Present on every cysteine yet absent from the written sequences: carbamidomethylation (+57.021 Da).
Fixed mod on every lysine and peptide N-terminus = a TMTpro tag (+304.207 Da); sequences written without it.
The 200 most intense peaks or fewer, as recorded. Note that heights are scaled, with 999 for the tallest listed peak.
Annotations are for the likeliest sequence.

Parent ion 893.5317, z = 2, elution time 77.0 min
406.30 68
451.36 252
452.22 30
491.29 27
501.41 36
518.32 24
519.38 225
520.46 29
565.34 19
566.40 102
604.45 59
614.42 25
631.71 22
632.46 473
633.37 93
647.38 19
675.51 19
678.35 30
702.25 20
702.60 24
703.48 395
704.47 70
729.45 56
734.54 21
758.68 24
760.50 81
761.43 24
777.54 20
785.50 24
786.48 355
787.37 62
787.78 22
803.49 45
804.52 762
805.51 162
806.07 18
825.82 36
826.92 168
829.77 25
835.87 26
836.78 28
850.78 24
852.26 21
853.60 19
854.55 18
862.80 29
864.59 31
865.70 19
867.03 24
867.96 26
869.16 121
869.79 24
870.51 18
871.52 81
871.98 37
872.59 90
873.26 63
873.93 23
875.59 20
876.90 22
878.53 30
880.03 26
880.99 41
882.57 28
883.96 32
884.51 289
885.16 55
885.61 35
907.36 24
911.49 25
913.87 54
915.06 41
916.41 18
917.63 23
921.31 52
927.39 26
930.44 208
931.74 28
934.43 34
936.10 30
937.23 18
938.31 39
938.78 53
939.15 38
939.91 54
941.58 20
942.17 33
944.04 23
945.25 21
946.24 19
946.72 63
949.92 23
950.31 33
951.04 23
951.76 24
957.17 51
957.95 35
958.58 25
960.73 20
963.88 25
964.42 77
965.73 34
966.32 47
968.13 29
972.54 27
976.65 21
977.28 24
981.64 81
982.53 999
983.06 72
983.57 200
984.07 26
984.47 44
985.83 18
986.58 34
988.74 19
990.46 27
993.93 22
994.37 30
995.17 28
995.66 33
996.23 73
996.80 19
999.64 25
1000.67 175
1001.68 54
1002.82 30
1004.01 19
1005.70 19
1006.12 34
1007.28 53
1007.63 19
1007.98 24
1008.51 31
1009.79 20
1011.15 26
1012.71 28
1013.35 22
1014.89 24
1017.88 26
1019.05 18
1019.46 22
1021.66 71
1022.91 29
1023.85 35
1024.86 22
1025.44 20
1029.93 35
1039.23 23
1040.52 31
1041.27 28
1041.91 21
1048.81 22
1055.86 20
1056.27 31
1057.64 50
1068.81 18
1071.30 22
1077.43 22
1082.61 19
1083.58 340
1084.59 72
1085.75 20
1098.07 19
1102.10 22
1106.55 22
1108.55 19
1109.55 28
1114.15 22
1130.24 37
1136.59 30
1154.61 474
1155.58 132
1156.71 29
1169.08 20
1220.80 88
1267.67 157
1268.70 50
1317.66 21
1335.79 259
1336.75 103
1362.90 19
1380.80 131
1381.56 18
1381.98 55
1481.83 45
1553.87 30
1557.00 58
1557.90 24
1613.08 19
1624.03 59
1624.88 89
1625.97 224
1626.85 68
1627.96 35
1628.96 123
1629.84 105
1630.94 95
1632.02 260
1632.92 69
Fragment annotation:
451.36 → y1 +K
566.40 → y2 +D
729.45 → y3 +Y
786.48 → y4 +G
982.53 → y6 +PV
1083.58 → y7 +T
1154.61 → y8 +A
1267.67 → y9 +I
1380.80 → y10 +L
406.30 → b1 +T
519.38 → b2 +L
632.46 → b3 +I
703.48 → b4 +A
804.52 → b5 +T
1000.67 → b7 +PV
1057.64 → b8 +G
1220.80 → b9 +Y
1335.79 → b10 +D
1136.59 → y8-18
501.41 → b2-18
614.42 → b3-18
604.45 → a3
884.51 → parent-18^2+
452.22 → y1 isotope
520.46 → b2 isotope
633.37 → b3 isotope
704.47 → b4 isotope
787.37 → y4 isotope
805.51 → b5 isotope
1001.68 → b7 isotope
1084.59 → y7 isotope
1155.58 → y8 isotope
1268.70 → y9 isotope
1336.75 → b10 isotope
Match: TLIATPVGYDK 0.99
Elemental formula: C70[13C]14H138N14[15N]4O23
Error: -2.5 ppm
Share of listed intensity explained: 51%
Backbone bonds with an ion: 9 of 10
Observed mass: 1785.049 Da
Specificity: one end was not made by the enzyme
Order taken from the database: P6-V7

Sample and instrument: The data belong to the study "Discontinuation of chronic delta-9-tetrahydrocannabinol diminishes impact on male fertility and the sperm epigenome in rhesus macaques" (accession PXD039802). Origin (species): Macaca mulatta. Recorded for this sample: run type: fraction series; material: seminal fluid; mixed conditions: pre-THC, moderate THC, heavy THC and post-discontinuation samples plus pooled reference. Protease for the digest: trypsin. MS/MS acquired on Orbitrap Fusion. The fragment scans are low resolution (about ±0.5 m/z).